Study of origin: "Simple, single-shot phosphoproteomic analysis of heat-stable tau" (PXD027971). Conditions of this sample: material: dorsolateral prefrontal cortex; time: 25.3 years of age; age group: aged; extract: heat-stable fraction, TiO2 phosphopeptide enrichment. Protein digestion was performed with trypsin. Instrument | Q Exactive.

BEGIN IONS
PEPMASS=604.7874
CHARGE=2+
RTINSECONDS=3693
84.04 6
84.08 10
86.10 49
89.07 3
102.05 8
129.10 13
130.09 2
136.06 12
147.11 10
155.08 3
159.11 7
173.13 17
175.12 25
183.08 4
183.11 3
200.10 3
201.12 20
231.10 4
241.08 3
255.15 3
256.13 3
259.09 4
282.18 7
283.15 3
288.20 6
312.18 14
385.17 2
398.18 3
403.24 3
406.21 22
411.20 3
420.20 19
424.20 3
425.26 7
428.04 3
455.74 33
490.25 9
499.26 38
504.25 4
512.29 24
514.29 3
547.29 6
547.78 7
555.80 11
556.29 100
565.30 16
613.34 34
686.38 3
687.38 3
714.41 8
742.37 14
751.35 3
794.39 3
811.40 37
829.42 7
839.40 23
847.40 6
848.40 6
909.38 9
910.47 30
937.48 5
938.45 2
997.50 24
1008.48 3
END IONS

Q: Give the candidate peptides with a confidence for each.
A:
1. LSVS[Phospho]ETSLHR (very high, 99%)

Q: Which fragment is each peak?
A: y1 175.12, y2 312.18, y3 425.26, y4 512.29, y5 613.34, y6 742.37, y7 909.38, b2 201.12, y7-H3PO4 811.40, y7-H3PO4(2+) 406.21, y8-H3PO4 910.47, y8-H3PO4(2+) 455.74, y9-H3PO4 997.50, y9-H3PO4(2+) 499.26, b2-H2O 183.11, b3-H2O 282.18, a2 173.13, precursor-H3PO4(2+) 555.80, internal ET 231.10, imm(E-H2O) 84.04, imm(L/I) 86.10, imm(E) 102.05